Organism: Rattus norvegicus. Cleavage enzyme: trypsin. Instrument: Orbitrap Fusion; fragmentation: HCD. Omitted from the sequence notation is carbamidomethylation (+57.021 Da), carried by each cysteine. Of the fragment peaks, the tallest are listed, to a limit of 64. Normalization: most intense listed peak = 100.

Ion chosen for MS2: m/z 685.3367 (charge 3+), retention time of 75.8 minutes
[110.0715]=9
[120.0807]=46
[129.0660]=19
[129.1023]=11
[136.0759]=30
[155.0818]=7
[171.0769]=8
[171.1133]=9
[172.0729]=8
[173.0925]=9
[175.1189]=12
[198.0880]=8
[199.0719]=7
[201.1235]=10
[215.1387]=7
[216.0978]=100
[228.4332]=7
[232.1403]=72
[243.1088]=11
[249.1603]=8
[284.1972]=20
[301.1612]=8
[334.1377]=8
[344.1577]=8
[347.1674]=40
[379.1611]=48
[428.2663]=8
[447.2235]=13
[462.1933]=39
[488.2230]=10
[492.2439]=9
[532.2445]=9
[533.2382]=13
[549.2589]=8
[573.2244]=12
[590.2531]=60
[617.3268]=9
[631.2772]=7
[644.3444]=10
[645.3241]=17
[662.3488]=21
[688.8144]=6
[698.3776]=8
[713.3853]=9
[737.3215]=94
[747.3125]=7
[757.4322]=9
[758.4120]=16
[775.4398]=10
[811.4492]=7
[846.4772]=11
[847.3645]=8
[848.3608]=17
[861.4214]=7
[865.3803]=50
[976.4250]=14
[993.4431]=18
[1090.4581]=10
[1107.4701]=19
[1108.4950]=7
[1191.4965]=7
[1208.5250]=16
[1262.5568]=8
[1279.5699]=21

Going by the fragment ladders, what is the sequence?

Given a precursor m/z of 685.3367 and a charge of 3+, the neutral mass equals 2052.988 Da.

y fragments, read from the C-terminus, starting with one water and one proton (19.018):
y1 175.1189: +156.1011 = R
y2 232.1403: +57.0214 = G
y3 347.1674: +115.0271 = a gap consistent with D
y4 462.1933: +115.0259 = D
y5 590.2531: +128.0598 = Q
y6 737.3215: +147.0684 = F
y7 865.3803: +128.0588 = Q
y8 993.4431: +128.0628 = Q
y9 1107.4701: +114.0270 = N
y10 1208.5250: +101.0549 = T
y11 1279.5699: +71.0449 = A
Delta (MH+ - last y): 774.43 = a gap (residues unknown)

Series: b; read from: N-terminus; start: a proton (1.007):
b2 216.0978: +215.0905 = a gap, perhaps N + T, or Q + S
b3 379.1611: +163.0633 = Y
b4 492.2439: +113.0828 = L/I
b5 549.2589: +57.0150 = G
b6 662.3488: +113.0899 = L/I
b7 775.4398: +113.0910 = L/I
b8 846.4772: +71.0374 = A

Result: [215.0905]YLGLLATNQQFQD[115.0271]GR, incomplete where a mass is shown. L = Leu or Ile.

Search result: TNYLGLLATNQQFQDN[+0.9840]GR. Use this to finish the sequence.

215.0905 = TN (calculated 215.091)
115.0271 = N[+0.9840] (calculated 115.027)
Calculated mass 2052.986 Da; observed 2052.988 Da.

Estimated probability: 99%
Ions assigned:
y1 175.1189
y2 232.1403
y3 347.1674
y4 462.1933
y5 590.2531
y6 737.3215
y7 865.3803
y8 993.4431
y9 1107.4701
y10 1208.5250
y11 1279.5699
b2 216.0978
b3 379.1611
b4 492.2439
b5 549.2589
b6 662.3488
b7 775.4398
b8 846.4772
y5-17 573.2244
y7-18 847.3645
y7-17 848.3608
y8-17 976.4250
y8-18^2+ 488.2230
y9-17 1090.4581
y10-17 1191.4965
y11-17 1262.5568
y11-18^2+ 631.2772
b2-18 198.0880
b2-17 199.0719
b5-17 532.2445
b6-18 644.3444
b6-17 645.3241
b7-18 757.4322
b7-17 758.4120
internal-AT-18 155.0818
internal-LG 171.1133
internal-AT 173.0925
internal-NQ 243.1088
internal-LGL 284.1972
internal-TNQ 344.1577
Imm-F 120.0807
Imm-Y 136.0759